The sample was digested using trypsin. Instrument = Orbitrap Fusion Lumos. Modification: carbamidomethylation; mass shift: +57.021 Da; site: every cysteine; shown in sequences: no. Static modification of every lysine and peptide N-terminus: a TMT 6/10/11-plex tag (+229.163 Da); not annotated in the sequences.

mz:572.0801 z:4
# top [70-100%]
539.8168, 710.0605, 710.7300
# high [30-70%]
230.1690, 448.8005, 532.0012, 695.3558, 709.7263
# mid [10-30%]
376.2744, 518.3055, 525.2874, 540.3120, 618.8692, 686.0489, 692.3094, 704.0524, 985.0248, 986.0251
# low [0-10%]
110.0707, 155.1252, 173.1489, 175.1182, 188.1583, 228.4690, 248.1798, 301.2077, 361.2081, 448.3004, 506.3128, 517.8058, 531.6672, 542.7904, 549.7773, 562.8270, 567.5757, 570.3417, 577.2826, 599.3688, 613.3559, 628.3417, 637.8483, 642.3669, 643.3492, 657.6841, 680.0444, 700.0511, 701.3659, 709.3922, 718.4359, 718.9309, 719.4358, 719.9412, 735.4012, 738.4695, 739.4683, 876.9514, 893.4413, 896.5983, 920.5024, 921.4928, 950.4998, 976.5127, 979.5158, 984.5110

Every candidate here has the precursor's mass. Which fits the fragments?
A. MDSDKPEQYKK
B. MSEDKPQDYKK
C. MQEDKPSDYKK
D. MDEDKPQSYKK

B, i.e. MSEDKPQDYKK.

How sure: high, 99%
Annotation: y1 = 376.27, y3 = 896.60, y3(2+) = 448.80, y4(2+) = 506.31, y5(2+) = 570.34, y6(2+) = 618.87, y7(3+) = 532.00, y9(3+) = 613.36, y10(3+) = 642.37, b1 = 361.21, b3 = 577.28, b4 = 692.31, b5(2+) = 525.29, b7(2+) = 637.85, b8(2+) = 695.36, parent-H2O(4+) = 567.58, tag ion = 230.17